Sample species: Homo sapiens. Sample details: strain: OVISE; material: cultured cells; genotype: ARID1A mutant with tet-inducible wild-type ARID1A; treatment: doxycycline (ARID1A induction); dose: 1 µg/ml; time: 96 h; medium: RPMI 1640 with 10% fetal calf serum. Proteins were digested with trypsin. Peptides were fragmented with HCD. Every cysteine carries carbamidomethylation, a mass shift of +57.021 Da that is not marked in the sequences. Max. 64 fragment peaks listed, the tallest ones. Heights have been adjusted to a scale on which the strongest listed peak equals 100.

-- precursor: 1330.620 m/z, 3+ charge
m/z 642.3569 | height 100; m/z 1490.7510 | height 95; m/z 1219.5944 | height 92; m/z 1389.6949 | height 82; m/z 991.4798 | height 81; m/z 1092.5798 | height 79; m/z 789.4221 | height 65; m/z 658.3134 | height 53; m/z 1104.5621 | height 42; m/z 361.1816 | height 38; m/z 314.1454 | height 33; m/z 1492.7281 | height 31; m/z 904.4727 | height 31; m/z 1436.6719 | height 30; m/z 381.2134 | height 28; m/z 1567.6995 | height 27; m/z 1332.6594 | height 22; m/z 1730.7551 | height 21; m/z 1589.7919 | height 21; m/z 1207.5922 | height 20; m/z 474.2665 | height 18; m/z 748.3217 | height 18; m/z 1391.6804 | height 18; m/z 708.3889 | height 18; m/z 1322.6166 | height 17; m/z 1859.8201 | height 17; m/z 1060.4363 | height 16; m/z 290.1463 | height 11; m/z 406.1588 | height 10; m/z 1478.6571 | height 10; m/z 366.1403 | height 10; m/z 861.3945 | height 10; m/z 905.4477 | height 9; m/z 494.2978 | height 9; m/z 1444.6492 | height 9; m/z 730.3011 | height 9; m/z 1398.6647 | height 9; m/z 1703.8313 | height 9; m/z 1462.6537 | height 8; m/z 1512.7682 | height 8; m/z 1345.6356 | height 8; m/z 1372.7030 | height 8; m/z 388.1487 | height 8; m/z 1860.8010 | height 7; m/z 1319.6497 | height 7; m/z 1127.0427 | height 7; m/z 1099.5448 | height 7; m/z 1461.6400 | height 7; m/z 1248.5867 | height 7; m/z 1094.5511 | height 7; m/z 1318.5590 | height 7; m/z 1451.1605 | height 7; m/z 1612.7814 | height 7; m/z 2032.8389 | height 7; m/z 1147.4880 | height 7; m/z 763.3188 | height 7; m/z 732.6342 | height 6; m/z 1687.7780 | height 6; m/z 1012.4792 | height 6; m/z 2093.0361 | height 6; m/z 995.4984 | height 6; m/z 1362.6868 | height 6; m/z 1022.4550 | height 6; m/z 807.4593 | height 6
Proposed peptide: NQAFGMNNSLSSNIFNGTDGSENVTGLDLSDFPALADR at M+1
Probability correct: 0.65
Competing matches: NQAFGMNNSLSSNIFN[Deamidated]GTDGSENVTGLDLSDFPALADR (confidence 0.25)
Protein match: CCR4-NOT transcription complex subunit 2 (CNOT2, Q9NZN8) | Protein positions: 199-236 | Observed mass: 3988.838 Da (M+1 peak)
Annotated peaks (best match):
290.1463: y2
314.1454: b3
361.1816: y3
474.2665: y4
642.3569: y6
763.3188: b7
789.4221: y7
991.4798: y9
1060.4363: b10-NH3
1104.5621: y10
1147.4880: b11-NH3
1219.5944: y11
1332.6594: y12
1389.6949: y13
1461.6400: b14-NH3
1462.6537: b14-NH3 M+1
1478.6571: b14
1490.7510: y14
1589.7919: y15
1703.8313: y16